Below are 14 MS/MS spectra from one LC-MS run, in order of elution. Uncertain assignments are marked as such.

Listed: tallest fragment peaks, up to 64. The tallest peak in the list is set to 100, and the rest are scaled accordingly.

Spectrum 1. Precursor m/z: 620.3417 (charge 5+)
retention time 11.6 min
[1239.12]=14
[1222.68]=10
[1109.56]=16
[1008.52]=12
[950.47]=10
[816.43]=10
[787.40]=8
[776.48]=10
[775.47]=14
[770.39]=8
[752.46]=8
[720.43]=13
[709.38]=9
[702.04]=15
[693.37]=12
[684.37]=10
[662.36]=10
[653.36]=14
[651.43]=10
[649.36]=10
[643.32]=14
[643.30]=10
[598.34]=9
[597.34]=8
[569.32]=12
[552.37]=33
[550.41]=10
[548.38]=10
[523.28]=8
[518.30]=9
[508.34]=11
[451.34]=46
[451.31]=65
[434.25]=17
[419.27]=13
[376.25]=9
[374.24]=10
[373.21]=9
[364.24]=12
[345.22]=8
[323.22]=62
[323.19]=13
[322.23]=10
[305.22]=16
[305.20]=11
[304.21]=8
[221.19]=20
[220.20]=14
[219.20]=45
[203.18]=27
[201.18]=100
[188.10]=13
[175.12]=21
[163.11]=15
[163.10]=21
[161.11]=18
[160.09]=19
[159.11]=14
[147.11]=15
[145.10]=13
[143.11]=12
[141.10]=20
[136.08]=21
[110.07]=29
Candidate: RLEVFPPQSTLDPSIYGDQTSTITK[iTRAQ8plex] - 45%
Assignments: immonium Y at 136.08 | b5^2+ at 323.19 | y1 at 451.31 | y2 at 552.37 | y10^2+ at 709.38 | b18^2+ at 1008.52

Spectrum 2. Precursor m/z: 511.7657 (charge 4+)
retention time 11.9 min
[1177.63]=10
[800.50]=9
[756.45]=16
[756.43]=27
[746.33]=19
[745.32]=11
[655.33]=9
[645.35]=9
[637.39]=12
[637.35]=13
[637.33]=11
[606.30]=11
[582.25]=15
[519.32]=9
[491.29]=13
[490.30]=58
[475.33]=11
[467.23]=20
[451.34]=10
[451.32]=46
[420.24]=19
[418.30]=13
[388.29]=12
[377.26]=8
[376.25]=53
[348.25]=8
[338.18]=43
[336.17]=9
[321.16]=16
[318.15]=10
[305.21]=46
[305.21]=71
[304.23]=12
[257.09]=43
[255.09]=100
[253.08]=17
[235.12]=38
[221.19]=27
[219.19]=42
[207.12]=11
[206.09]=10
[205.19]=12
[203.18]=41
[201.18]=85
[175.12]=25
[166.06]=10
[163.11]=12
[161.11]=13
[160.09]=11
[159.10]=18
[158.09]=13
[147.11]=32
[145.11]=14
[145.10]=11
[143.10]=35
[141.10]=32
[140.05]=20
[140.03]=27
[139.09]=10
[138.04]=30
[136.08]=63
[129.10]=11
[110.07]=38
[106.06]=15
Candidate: [iTRAQ8plex]-ANFNDK[iTRAQ8plex]YDEYR as its M+1 isotope - 85%; alternatively [iTRAQ8plex]-ANFN[Deamidated]DK[iTRAQ8plex]YDEYR - 10%
The 1 Da shift has two readings: isotope or deamidation.
Calculated mass: 2042.0319 Da
Intensity explained: 26%
Assignments (best match): immonium Y at 136.08 | y1-NH3 at 158.09 | y1 at 175.12 | cleaved tag at 305.21 | y2-NH3 at 321.16 | y2 at 338.18 | a1 at 348.25 | b1 at 376.25 | y3 at 467.23 | b2 at 490.30 | y4 at 582.25 | b3 at 637.35 | y5 at 745.32 | y6 at 1177.63

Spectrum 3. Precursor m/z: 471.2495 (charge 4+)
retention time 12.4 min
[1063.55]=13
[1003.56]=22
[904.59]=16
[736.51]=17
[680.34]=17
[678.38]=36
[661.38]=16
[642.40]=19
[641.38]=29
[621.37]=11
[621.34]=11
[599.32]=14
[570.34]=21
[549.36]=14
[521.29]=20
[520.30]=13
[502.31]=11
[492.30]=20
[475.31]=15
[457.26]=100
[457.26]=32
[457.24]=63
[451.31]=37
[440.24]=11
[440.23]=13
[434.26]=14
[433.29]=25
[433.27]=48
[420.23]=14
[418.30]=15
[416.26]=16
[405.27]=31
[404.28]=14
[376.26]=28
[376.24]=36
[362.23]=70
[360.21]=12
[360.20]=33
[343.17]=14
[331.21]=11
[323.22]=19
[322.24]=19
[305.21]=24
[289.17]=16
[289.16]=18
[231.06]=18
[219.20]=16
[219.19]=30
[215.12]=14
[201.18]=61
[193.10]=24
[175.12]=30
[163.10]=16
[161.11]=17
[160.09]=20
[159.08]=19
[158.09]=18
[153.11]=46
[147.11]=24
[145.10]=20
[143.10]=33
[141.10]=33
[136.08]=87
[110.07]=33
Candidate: [iTRAQ8plex]-GASTGYDNAVALPAGGR as its M+1 isotope - 70%; alternatively [iTRAQ8plex]-GASTGYDN[Deamidated]AVALPAGGR - 25%
The 1 Da shift has two readings: isotope or deamidation.
Assignments (best match): immonium Y at 136.08 | y1-NH3 at 158.09 | y1 at 175.12 | y3 at 289.16 | cleaved tag at 305.21 | y4-NH3 at 343.17 | y4 at 360.20 | b1 at 362.23 | a2 at 405.27 | b2 at 433.27 | y5-NH3 at 440.23 | y5 at 457.26 | a3 at 492.30 | b3 at 520.30 | y6 at 570.34 | b4 at 621.34 | y7 at 641.38 | b5 at 678.38

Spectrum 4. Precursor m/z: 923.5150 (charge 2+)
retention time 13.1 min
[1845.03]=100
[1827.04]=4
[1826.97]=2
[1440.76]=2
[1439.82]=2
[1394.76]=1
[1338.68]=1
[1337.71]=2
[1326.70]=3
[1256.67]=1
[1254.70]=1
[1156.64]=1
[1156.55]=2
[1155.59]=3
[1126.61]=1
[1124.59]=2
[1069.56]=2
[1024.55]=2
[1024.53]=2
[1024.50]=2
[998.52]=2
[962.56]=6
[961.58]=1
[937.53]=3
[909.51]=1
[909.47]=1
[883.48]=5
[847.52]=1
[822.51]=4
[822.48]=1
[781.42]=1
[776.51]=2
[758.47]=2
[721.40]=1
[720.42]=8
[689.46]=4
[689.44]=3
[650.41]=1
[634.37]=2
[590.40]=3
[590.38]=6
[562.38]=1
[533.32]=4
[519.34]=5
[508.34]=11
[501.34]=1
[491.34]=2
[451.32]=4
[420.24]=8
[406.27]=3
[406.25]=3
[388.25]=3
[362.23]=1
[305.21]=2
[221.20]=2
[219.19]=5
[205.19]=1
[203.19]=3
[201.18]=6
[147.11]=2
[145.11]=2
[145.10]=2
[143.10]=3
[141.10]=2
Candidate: [iTRAQ8plex]-DITFQN[Deamidated]TAGAAK[iTRAQ8plex] - 80%
Assignments: cleaved tag at 305.21 | b1 at 420.24 | y1 at 451.32 | b2 at 533.32 | b3 at 634.37 | y4 at 650.41 | y6 at 822.51 | b5 at 909.51 | y7 at 937.53 | b6 at 1024.53

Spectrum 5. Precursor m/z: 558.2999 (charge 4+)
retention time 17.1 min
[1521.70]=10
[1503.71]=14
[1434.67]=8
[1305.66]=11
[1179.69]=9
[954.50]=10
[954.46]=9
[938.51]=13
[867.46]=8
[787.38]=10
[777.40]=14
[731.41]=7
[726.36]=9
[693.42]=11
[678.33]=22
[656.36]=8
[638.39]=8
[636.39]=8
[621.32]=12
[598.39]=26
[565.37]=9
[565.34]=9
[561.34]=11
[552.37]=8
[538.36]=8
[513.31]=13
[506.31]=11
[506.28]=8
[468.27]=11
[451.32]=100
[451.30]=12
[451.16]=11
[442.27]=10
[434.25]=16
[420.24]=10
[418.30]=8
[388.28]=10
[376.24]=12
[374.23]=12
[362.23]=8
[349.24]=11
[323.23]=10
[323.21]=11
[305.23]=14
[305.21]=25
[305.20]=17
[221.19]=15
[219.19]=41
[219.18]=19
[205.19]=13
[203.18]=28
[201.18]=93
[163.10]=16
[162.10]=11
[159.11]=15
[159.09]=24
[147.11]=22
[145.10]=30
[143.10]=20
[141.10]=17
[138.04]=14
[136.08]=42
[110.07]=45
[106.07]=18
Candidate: [iTRAQ8plex]-SNN[Deamidated]GVMNTLATEGANK[iTRAQ8plex] - 70%
Assignments: y1 at 451.32 | b2 at 506.28 | b3 at 621.32 | y3 at 636.39 | b4 at 678.33 | y4 at 693.42 | b5 at 777.40

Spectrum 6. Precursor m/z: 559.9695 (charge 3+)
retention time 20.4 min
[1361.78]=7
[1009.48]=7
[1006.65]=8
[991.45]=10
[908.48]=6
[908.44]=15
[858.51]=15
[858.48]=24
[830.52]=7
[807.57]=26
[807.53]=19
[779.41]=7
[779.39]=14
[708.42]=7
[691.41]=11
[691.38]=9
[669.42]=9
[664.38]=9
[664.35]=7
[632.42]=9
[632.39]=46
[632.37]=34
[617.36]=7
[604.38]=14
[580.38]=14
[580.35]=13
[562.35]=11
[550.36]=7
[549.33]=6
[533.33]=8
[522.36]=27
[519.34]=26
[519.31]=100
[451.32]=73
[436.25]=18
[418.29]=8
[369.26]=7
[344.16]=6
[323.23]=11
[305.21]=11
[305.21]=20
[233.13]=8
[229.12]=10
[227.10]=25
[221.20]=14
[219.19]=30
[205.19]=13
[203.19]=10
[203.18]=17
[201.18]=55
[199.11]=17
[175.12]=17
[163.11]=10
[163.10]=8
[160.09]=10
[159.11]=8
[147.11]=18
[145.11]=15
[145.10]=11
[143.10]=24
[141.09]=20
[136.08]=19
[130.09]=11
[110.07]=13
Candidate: [iTRAQ8plex]-MLN[Deamidated]DETFAK[iTRAQ8plex] - 99%
Calculated mass: 1676.8905 Da
Intensity explained: 18%
Assignments: cleaved tag at 305.21 | b1 at 436.25 | y1 at 451.32 | y2 at 522.36 | b2 at 549.33 | b3 at 664.35 | y3 at 669.42 | b4 at 779.39 | b5 at 908.44 | b6-H2O at 991.45 | b6 at 1009.48

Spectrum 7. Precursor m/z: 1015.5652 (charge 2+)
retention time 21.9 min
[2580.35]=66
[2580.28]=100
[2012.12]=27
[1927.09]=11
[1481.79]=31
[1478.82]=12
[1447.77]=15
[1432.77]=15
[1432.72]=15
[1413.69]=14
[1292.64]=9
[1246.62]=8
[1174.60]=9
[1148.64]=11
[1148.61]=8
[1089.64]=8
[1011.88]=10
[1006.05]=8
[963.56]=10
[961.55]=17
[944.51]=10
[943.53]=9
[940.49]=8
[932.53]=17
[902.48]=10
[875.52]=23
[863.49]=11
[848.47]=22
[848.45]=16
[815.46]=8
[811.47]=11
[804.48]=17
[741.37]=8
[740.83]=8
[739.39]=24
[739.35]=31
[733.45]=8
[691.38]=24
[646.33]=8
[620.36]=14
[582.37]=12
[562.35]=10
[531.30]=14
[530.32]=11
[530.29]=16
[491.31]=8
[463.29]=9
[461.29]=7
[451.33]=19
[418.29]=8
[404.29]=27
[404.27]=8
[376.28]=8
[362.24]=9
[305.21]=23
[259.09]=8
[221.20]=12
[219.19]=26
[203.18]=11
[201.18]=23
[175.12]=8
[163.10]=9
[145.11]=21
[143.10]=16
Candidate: [iTRAQ8plex]-VSELDLQETQMK[iTRAQ8plex] as its M+1 isotope - 99%
Calculated mass: 2028.1023 Da
Intensity explained: 17%
Assignments: b1 at 404.29 | y1 at 451.33 | b2 at 491.31 | y2 at 582.37 | b3 at 620.36 | b4 at 733.45 | y4 at 811.47 | b5 at 848.47 | b6-H2O at 943.53 | b6 at 961.55 | parent-H2O^2+ at 1006.05 | b10 at 1447.77

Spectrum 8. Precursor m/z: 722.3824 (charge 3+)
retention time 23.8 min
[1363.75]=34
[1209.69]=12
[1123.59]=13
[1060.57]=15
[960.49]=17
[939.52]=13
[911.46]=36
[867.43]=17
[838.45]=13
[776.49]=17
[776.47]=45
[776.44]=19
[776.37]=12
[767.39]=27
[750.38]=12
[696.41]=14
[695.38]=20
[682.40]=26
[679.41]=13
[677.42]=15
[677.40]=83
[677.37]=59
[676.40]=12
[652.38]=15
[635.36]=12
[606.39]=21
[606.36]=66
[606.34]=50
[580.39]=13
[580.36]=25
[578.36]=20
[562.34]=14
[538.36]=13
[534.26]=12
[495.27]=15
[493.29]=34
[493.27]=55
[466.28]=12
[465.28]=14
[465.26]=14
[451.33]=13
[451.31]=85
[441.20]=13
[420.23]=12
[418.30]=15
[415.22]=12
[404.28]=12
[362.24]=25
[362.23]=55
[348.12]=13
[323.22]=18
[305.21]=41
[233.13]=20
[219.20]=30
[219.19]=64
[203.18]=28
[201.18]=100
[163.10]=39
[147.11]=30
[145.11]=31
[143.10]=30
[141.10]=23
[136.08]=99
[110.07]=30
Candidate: [iTRAQ8plex]-GMLAVYN[Deamidated]SLSEDEK[iTRAQ8plex] - 75%; alternatively [iTRAQ8plex]-GMLAVYNSLSEDEK[iTRAQ8plex] as its M+1 isotope - 20%
The 1 Da shift has two readings: isotope or deamidation.
Assignments (best match): immonium Y at 136.08 | cleaved tag at 305.21 | b1 at 362.23 | y1 at 451.31 | a2 at 465.28 | b2 at 493.27 | y2-H2O at 562.34 | a3 at 578.36 | y2 at 580.36 | b3 at 606.36 | y3-H2O at 677.37 | b4 at 677.40 | y3 at 695.38 | b5 at 776.47 | y5 at 911.46 | b6 at 939.52 | b8-H2O at 1123.59

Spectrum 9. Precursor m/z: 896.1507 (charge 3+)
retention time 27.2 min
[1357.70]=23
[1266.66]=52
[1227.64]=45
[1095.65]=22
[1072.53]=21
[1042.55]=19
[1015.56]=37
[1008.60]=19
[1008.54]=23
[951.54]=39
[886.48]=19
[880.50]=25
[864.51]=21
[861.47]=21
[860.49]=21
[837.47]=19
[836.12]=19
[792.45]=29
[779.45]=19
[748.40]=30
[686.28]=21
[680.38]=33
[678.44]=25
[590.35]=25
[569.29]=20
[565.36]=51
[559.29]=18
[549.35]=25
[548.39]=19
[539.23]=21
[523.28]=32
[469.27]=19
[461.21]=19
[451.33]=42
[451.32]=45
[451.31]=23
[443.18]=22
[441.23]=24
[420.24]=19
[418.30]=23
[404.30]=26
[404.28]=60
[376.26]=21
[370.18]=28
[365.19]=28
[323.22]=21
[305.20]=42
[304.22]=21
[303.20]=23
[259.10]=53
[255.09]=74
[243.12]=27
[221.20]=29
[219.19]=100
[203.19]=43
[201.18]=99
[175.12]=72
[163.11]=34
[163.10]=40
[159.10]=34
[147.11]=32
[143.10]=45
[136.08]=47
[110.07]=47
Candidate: [iTRAQ8plex]-VADGTFLEEPGSGAVATVDNK[iTRAQ8plex] as its M+1 isotope - 90%
Calculated mass: 2684.4118 Da
Intensity explained: 17%
Assignments: b1 at 404.28 | y1 at 451.32 | y2 at 565.36 | b3 at 590.35 | y3 at 680.38 | y4 at 779.45 | y5 at 880.50 | y6 at 951.54 | b9 at 1266.66

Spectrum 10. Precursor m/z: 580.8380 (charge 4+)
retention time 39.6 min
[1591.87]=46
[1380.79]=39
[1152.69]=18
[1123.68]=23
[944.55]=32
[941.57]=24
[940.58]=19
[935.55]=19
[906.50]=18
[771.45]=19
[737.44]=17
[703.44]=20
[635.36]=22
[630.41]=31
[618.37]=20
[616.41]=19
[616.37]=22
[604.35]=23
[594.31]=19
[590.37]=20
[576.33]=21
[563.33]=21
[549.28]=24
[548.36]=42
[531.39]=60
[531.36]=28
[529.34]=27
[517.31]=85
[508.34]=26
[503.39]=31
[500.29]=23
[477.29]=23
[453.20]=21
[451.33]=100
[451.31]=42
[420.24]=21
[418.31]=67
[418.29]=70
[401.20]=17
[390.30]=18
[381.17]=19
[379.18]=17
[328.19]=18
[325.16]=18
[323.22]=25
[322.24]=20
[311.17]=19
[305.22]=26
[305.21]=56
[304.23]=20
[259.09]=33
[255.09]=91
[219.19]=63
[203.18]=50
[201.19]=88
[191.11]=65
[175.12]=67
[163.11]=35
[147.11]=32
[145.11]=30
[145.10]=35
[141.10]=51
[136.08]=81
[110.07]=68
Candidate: [iTRAQ8plex]-LILQGDAHIDPNVLQLTR - 60%
Assignments: immonium H at 110.07 | y1 at 175.12 | cleaved tag at 305.21 | int(PNV) at 311.17 | a1 at 390.30 | b1 at 418.29 | y4-NH3 at 500.29 | a2 at 503.39 | y4 at 517.31 | b2 at 531.39 | parent-H2O^4+ at 576.33 | y8 at 940.58 | b8 at 1152.69 | b10 at 1380.79 | b12 at 1591.87

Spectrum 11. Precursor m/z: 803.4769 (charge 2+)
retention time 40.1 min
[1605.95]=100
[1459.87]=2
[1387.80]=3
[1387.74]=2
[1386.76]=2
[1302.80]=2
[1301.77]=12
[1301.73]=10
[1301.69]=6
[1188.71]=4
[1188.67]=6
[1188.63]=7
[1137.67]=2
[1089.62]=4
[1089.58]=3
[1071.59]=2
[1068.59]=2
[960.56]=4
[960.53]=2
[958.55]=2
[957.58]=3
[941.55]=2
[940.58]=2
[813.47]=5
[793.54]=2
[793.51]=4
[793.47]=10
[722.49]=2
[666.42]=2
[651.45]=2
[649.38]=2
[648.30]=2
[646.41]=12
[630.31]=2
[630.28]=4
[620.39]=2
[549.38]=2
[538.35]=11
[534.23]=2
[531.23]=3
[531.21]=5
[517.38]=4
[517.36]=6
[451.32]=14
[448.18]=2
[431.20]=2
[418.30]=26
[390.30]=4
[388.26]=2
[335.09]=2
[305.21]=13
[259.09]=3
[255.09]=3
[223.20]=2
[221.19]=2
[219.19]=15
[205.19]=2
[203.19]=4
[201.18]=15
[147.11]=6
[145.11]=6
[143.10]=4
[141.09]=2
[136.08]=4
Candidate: [iTRAQ8plex]-IVEFFQSK[iTRAQ8plex] - 99%
Calculated mass: 1604.9388 Da
Intensity explained: 55%
Assignments: cleaved tag at 305.21 | a1 at 390.30 | b1 at 418.30 | y1 at 451.32 | b2 at 517.36 | y2 at 538.35 | b3 at 646.41 | y3-NH3 at 649.38 | y3 at 666.42 | b4 at 793.47 | y4 at 813.47 | y5 at 960.56 | b6 at 1068.59 | y6-H2O at 1071.59 | y6 at 1089.58 | y7 at 1188.67 | parent at 1605.95

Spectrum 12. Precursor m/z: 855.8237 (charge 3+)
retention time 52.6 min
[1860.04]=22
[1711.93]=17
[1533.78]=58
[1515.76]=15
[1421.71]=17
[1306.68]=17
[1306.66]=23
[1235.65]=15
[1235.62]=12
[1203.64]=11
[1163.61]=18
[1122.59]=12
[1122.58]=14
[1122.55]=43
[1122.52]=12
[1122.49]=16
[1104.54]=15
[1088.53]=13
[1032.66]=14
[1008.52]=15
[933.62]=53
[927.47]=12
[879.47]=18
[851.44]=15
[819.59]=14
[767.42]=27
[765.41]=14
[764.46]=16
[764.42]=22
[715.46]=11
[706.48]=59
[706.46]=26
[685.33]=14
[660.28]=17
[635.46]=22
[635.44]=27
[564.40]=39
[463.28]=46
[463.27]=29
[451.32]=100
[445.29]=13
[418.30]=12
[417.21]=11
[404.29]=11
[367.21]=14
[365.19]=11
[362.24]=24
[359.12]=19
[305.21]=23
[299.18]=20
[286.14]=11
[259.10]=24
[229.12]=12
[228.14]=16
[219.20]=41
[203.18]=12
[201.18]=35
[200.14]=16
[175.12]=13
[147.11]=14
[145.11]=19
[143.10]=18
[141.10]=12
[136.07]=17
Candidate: [iTRAQ8plex]-GTPGFN[Deamidated]GADLANLVNIAAIK[iTRAQ8plex] - 90%
Calculated mass: 2564.4424 Da
Intensity explained: 43%
Assignments: cleaved tag at 305.21 | int(N[Deamidated]GAD) at 359.12 | b1 at 362.24 | y1 at 451.32 | b2 at 463.28 | y2 at 564.40 | y3 at 635.44 | y4 at 706.48 | b5 at 764.42 | y6 at 933.62 | y7 at 1032.66 | b9-H2O at 1104.54 | b9 at 1122.55 | b10 at 1235.62 | b11 at 1306.66 | b13-H2O at 1515.76 | b13 at 1533.78

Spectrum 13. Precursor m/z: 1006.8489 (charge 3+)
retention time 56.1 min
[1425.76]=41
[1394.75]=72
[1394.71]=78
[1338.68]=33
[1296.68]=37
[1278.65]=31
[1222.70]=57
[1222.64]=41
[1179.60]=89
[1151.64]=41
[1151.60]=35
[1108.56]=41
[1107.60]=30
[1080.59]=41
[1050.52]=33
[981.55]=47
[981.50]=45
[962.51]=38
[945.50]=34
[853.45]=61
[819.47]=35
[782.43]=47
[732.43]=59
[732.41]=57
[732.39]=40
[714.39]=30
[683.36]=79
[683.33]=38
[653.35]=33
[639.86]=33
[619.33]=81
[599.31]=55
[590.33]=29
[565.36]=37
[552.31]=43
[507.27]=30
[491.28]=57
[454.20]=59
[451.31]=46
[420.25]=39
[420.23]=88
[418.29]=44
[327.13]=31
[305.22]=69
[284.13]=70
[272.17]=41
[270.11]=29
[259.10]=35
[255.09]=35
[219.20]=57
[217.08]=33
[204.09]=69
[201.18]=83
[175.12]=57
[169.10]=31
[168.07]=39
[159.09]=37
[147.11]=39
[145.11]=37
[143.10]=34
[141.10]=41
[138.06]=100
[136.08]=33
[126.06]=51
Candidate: [iTRAQ8plex]-N[Deamidated]AAGISSGSSSADTIGDAGLQAVMTYLR - 99%
Calculated mass: 3017.4918 Da
Intensity explained: 30%
Assignments: immonium Y at 136.08 | y1 at 175.12 | b1 at 420.23 | b2 at 491.28 | y4 at 552.31 | b4 at 619.33 | y5 at 683.36 | b5-H2O at 714.39 | b5 at 732.41 | y6 at 782.43 | y7 at 853.45 | b8-H2O at 945.50 | y8 at 981.50 | b9 at 1050.52 | y10 at 1151.64 | y11 at 1222.64 | y13 at 1394.71

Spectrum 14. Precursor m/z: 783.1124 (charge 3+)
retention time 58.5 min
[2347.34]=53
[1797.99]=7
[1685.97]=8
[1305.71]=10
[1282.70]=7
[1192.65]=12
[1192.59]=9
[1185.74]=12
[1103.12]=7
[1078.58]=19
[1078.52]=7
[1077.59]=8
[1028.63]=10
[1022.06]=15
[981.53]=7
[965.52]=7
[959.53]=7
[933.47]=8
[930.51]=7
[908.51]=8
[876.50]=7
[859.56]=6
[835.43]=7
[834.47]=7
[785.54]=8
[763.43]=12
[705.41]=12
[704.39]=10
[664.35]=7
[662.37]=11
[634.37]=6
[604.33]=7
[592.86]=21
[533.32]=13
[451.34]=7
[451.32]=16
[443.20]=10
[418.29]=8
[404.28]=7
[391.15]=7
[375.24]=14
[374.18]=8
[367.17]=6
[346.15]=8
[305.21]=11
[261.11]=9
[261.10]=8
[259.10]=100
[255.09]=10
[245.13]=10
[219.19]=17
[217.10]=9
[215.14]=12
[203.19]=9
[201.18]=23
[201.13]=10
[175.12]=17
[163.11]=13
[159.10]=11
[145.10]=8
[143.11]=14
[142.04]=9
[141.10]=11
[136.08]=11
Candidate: [iTRAQ8plex]-LDETLTAN[Deamidated]RNEILALLSR - 80%
Assignments: cleaved tag at 305.21 | y3 at 375.24 | b1 at 418.29 | b2 at 533.32 | y10^2+ at 592.86 | a3 at 634.37 | b3 at 662.37 | y7 at 785.54 | y15-H2O^2+ at 834.47 | b5 at 876.50 | b14^2+ at 930.51 | b6-H2O at 959.53 | y17^2+ at 965.52 | b17-NH3^2+ at 1078.58 | y11-NH3 at 1282.70 | y15 at 1685.97 | y16-NH3 at 1797.99

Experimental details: Material from Arachis hypogaea was analysed. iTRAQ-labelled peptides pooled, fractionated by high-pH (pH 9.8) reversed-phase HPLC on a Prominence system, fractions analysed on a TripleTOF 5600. The sample: run type: fraction series; material: shell; extract: high-pH reversed-phase peptide fraction; itraq channels: mixed treatment conditions. The protein sample was treated with trypsin for digestion. Mass spectrometer: TripleTOF 5600.